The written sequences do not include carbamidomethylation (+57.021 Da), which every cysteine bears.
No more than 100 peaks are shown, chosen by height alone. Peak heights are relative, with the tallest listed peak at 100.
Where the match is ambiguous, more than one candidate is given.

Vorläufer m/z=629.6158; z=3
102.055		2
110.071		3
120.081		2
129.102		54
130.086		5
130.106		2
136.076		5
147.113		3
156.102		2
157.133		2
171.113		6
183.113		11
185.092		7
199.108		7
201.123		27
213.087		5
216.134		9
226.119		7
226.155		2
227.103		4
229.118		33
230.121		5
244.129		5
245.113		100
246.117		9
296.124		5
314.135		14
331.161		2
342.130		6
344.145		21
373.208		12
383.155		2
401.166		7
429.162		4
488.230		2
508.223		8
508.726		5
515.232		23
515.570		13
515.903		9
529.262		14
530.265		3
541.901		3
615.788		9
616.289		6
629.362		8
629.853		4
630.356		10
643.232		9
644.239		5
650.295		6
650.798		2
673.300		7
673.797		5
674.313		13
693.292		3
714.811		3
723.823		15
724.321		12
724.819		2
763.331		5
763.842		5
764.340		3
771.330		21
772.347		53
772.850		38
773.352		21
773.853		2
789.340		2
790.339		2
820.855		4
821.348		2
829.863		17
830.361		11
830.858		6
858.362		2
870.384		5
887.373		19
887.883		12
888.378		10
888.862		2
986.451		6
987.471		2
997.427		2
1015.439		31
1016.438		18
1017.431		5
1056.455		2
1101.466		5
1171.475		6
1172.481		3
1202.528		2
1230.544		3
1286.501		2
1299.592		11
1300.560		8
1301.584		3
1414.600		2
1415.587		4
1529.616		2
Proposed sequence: IDDPTDSKPEDWDKPE
How sure: 99%
Mods: none | Molecular formula: C81H119N19O33 | Calculated monoisotopic mass: 1885.8218 Da | Protein: Calreticulin (CALR, P27797) | Protein's organism: Homo sapiens
Interpreted peaks: 245.113 is y2+; 373.208 is y3+; 488.230 is y4+; 674.313 is y5+; 789.340 is y6+; 1015.439 is y8+; 508.223 is y8++; 615.788 is y10++; 673.300 is y11++; 723.823 is y12++; 772.347 is y13++; 515.232 is y13+++; 829.863 is y14++; 887.373 is y15++; 229.118 is b2+; 344.145 is b3+; 870.384 is b15++; 227.103 is y2-H2O+; 771.330 is y6-H2O+; 997.427 is y8-H2O+; 714.811 is y12-H2O++; 763.842 is y13-NH3++; 820.855 is y14-H2O++; 201.123 is a2+; 171.113 is internal PT-CO; 185.092 is internal DP-CO; 199.108 is internal PT; 213.087 is internal DP; 216.134 is internal SK; 226.155 is internal KP; 244.129 is internal DK; 296.124 is internal DPT-H2O; 314.135 is internal DPT; 331.161 is internal DSK; 342.130 is internal PED; 401.166 is internal PTDS; 429.162 is internal DDPT; 529.262 is internal PTDSK; 643.232 is internal PEDWD; 102.055 is immonium E; 230.121 is b2+ 13C; 246.117 is y2+ 13C; 508.726 is y8++ 13C; 515.570 is y13+++ 13C; 515.903 is y13+++ 13C2; 530.265 is internal PTDSK 13C; 616.289 is y10++ 13C; 644.239 is internal PEDWD 13C; 673.797 is y11++ 13C; 724.321 is y12++ 13C; 724.819 is y12++ 13C2; 764.340 is y13-NH3++ 13C; 772.850 is y13++ 13C; 773.352 is y13++ 13C2; 773.853 is y13++ 13C3; 790.339 is y6+ 13C; 830.361 is y14++ 13C; 830.858 is y14++ 13C2; 1016.438 is y8+ 13C

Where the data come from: Sample origin: Homo sapiens. Conditions of this sample: method: Q Exactive, LC-MS/MS. Fragmentation used: HCD.